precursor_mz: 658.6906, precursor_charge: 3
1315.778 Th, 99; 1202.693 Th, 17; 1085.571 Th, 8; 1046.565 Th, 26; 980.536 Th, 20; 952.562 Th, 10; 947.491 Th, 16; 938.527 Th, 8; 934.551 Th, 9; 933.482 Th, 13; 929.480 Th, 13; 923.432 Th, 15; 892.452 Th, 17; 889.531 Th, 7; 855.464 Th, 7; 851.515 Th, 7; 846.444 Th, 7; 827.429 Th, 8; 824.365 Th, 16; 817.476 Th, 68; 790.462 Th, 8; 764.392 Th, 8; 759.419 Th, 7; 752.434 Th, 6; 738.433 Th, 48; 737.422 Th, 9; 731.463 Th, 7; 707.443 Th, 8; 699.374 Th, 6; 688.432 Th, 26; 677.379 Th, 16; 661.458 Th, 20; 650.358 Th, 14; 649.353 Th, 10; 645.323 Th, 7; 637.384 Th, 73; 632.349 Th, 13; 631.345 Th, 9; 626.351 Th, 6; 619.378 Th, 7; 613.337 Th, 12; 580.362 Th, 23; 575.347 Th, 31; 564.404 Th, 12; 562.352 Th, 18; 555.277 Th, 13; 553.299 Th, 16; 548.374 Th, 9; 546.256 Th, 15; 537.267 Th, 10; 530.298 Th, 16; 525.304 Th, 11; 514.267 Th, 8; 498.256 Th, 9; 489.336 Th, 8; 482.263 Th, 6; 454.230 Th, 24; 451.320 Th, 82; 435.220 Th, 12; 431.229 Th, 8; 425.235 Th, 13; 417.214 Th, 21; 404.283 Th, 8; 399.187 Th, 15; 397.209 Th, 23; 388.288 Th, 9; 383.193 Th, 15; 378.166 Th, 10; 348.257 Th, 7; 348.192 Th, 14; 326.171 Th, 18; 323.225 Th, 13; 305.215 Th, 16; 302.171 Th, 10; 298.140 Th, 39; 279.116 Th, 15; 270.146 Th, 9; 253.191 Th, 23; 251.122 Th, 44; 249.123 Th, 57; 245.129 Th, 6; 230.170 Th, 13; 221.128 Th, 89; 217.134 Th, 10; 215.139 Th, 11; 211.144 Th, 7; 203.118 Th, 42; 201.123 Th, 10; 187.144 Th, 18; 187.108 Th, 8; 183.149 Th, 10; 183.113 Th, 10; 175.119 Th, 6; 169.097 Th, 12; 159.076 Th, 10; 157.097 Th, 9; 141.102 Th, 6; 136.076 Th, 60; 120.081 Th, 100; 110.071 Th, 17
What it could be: {"FMYGPLDVVTLTGEK(tmtpro)": 0.99}
Modified residues: a TMTpro tag on K15 | Elemental formula: C85[13C]7H145N17[15N]2O26S | Calculated monoisotopic mass: 1973.0504 Da | Precursor mass error: -0.2 ppm | Cleavages seen: 9 of 14 | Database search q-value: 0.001 | Protein: Membrane-associated phosphatidylinositol transfer protein 1 (Pitpnm1, Q5U2N3) | Location: 937-951 | Neutral mass: 1973.050 Da | Residues whose order the peaks leave open: F1-M2, Y3-D7
Interpreted peaks: {"F immonium": 120.081, "Y immonium": 136.076, "a2": 251.122, "b2": 279.116, "tag ion": 305.215, "internal PLD": 326.171, "internal GPLD": 383.193, "internal YGPL": 431.229, "y1": 451.320, "y2-H2O": 562.352, "y2": 580.362, "y3-H2O": 619.378, "y3": 637.384, "y4": 738.433, "b7": 824.365, "y5": 851.515, "b8": 923.432, "y6-H2O": 934.551, "y6": 952.562}

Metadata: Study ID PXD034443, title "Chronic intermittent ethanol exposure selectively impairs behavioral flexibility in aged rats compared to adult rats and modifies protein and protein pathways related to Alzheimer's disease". Source species: Rattus norvegicus. Experimental condition: material: hippocampus; time: young adult (8 weeks old at start); tmt mix: ethanol gavage and water gavage rats; fraction: 7. For digestion, trypsin was used. The data come from Q Exactive HF.